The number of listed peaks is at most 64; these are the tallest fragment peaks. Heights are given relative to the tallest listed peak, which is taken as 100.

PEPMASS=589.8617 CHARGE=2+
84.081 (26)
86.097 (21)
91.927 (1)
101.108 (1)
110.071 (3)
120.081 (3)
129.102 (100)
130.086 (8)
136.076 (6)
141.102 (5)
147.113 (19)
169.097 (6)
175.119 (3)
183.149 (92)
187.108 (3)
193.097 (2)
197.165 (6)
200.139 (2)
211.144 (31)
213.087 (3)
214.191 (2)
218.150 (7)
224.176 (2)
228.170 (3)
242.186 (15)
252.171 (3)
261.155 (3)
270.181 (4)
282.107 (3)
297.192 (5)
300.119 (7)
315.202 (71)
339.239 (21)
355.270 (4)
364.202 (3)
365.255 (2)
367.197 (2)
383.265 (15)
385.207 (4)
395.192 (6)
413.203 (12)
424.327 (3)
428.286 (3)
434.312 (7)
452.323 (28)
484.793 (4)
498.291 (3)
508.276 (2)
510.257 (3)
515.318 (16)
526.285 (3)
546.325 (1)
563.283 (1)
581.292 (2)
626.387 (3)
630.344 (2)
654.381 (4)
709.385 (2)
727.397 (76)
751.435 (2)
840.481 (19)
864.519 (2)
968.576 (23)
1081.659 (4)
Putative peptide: PIKIPDSLPAK
Conf.: 0.99
Mods: none
Theoretical neutral mass: 1177.7071 Da
Source protein: Homoserine O-acetyltransferase (metAA, A3DGI7)
Residues: 2-12
Protein's organism: Acetivibrio thermocellus
Order not fixed by the main ion series: none
Matched peaks:
| m/z | ion |
|---|---|
| 147.11 | y1+ |
| 218.15 | y2+ |
| 315.20 | y3+ |
| 428.29 | y4+ |
| 515.32 | y5+ |
| 630.34 | y6+ |
| 727.40 | y7+ |
| 364.20 | y7++ |
| 840.48 | y8+ |
| 968.58 | y9+ |
| 484.79 | y9++ |
| 1081.66 | y10+ |
| 211.14 | b2+ |
| 339.24 | b3+ |
| 452.32 | b4+ |
| 751.44 | b7+ |
| 864.52 | b8+ |
| 129.10 | y1-H2O+ |
| 130.09 | y1-NH3+ |
| 200.14 | y2-H2O+ |
| 297.19 | y3-H2O+ |
| 498.29 | y5-NH3+ |
| 709.39 | y7-H2O+ |
| 434.31 | b4-H2O+ |
| 183.15 | a2+ |
| 424.33 | a4+ |
| 141.10 | internal PA-CO |
| 169.10 | internal PA |
| 213.09 | internal PD |
| 214.19 | internal IK-CO |
| 242.19 | internal IK |
| 282.11 | internal PDS-H2O |
| 300.12 | internal PDS |
| 355.27 | internal IKI |
| 413.20 | internal IPDS |
| 510.26 | internal PDSLP |
| 581.29 | internal PDSLPA |
| 84.08 | imm(K-NH3) |
| 86.10 | imm(L/I) |
| 101.11 | imm(K) |

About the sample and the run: Protein digestion was performed with trypsin. Spectra were recorded on Q Exactive using HCD fragmentation.